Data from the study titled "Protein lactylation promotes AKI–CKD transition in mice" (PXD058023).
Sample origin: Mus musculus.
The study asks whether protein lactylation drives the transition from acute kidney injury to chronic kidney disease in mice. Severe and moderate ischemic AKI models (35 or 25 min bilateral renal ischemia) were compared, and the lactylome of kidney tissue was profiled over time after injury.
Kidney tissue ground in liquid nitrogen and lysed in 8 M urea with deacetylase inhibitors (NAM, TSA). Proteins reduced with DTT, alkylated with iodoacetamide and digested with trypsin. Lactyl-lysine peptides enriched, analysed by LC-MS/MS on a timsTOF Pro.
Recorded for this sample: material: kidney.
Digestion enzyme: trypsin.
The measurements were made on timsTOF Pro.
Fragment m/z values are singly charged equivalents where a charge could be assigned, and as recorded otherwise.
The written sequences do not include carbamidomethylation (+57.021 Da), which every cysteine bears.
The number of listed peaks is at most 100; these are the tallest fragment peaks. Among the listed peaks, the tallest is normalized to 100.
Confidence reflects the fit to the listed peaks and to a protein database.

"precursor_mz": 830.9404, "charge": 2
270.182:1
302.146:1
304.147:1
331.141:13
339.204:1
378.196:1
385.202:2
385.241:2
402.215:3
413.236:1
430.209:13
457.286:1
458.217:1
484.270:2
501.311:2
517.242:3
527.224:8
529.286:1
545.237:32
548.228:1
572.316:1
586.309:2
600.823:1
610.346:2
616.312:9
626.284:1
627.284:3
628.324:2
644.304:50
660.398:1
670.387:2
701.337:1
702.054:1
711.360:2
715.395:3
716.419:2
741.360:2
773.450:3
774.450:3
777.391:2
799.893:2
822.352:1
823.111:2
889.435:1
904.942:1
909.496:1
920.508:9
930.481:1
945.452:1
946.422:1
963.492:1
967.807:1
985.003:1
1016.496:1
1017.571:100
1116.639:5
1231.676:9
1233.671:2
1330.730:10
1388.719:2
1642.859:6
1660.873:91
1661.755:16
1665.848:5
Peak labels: 716.419 y7, 773.450 y8 +G, 920.508 y9 +F, 1017.571 y10 +P, 1116.639 y11 +V, 1231.676 y12 +D, 1330.730 y13 +V, 715.395 y14^2 +V, 331.141 b3 +CAV, 430.209 b4 +V, 545.237 b5 +D, 644.304 b6 +V, 741.360 b7 +P, 945.452 b9 +FG, 527.224 b5-H2O, 626.284 b6-H2O, 402.215 a4, 517.242 a5, 616.312 a6, 1660.873 precursor, 270.182 AVV internal, 302.146 PFG internal, 413.236 VVDV internal
Possible identities: {"CAVVDVPFGGAK(hib)AGVK": "highly likely, 85%"}
Mods: hydroxyisobutyrylation on K12
Chemical formula: C74H121N19O22S
Intensity explained: 81%
Bonds covered: 8 of 15
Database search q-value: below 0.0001
Protein match: Glutamate dehydrogenase 1, mitochondrial (Glud1, P26443)
Neutral mass: 1659.866 Da